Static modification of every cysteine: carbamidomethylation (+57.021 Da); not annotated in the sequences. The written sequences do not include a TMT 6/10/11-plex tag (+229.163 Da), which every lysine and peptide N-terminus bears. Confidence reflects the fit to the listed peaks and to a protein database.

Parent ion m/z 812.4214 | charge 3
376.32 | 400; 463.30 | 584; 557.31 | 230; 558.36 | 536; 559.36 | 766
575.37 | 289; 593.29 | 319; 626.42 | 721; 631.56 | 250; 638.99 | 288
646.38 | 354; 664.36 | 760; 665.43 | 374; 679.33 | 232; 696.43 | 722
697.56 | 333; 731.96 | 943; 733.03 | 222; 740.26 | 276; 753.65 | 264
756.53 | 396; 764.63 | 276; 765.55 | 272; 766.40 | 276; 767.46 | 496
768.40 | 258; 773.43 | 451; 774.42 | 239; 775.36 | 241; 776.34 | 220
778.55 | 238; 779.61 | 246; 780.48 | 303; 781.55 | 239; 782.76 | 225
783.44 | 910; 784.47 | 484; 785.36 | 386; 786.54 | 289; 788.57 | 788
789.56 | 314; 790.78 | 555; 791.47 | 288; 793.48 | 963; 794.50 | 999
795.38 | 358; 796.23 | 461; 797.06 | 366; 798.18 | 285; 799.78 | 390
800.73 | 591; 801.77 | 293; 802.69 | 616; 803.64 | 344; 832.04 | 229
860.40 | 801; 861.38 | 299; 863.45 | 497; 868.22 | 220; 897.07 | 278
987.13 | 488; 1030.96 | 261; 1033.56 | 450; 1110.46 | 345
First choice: SLGNYVGLNEDALSM[+15.9949]YSK
Certainty: probable
Chemical formula: C101[13C]8H173N23[15N]2O35S
Calculated mass: 2434.2456 Da
Precursor error: -1.3 ppm
Explained intensity: 31%
Bond coverage: 10 of 17
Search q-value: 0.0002
Protein: Tyrosine--tRNA ligase (tyrS, Q31K19)
Organism: Synechococcus elongatus
Measured neutral mass: 2434.242 Da
Peak identities:
731.96 → b(12) 2+
860.40 → y(5)
788.57 → b(13) 2+
696.43 → b(11) 2+
626.42 → y(3)
463.30 → y(2)
863.45 → b(6)
987.13 → b(16) 2+
773.43 → y(4)
1033.56 → b(8)
376.32 → y(1)
861.38 → y(5) M+1
638.99 → b(10) 2+
1030.96 → b(17) 2+
779.61 → b(13)-H2O 2+
774.42 → y(4) M+1
832.04 → b(14) 2+

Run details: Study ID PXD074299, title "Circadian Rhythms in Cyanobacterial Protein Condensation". Taxonomy: Synechococcus elongatus PCC 7942 = FACHB-805. Sample details: strain: PCC 7942; time: dawn; extract: soluble supernatant fraction. Peptides were generated by digestion with trypsin. Instrument: Orbitrap Fusion Lumos, CID. MS2 resolution: low (0.5 m/z tolerance).